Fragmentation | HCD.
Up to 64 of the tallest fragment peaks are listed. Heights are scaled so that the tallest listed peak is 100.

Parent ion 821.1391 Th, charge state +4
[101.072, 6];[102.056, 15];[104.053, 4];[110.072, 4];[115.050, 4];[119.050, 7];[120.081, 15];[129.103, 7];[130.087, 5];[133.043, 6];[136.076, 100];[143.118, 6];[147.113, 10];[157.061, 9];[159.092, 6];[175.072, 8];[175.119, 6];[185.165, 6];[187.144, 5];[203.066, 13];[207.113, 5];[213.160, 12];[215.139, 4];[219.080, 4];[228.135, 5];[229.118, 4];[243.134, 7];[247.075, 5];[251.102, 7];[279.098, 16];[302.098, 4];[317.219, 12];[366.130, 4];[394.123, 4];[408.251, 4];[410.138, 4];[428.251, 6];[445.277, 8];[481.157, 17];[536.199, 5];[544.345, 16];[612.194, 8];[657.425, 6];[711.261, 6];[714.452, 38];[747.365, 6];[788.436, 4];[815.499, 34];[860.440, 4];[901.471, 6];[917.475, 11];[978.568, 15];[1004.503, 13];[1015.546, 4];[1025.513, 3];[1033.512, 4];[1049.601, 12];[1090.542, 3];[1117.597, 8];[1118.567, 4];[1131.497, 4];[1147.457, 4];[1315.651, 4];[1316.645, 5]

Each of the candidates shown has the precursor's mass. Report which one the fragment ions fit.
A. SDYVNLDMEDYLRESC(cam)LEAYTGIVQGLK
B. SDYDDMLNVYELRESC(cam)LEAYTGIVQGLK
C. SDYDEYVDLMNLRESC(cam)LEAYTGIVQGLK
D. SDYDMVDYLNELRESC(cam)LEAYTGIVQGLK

D
Matches (b and y ions) = 12 for A, 13 for B, 13 for C and 15 for D.

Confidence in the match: confident, 99%
Marked peaks: 147.11 (y1) | 317.22 (y3) | 445.28 (y4) | 544.35 (y5) | 657.43 (y6) | 714.45 (y7) | 815.50 (y8) | 408.25 (y8++) | 978.57 (y9) | 1049.60 (y10) | 203.07 (b2) | 366.13 (b3) | 481.16 (b4) | 612.19 (b5) | 711.26 (b6) | 129.10 (y1-H2O) | 130.09 (y1-NH3) | 428.25 (y4-NH3) | 175.07 (a2) | 185.17 (IV-CO internal) | 213.16 (IV internal) | 215.14 (EL-CO internal) | 219.08 (DM-CO internal) | 228.14 (LN internal) | 243.13 (EL internal) | 247.08 (DM internal) | 251.10 (DY-CO internal) | 279.10 (DY internal) | 394.12 (DYD internal) | 410.14 (YDM internal) | 101.07 (imm(Q)) | 102.06 (imm(E)) | 104.05 (imm(M)) | 133.04 (imm(C(cam))) | 136.08 (imm(Y))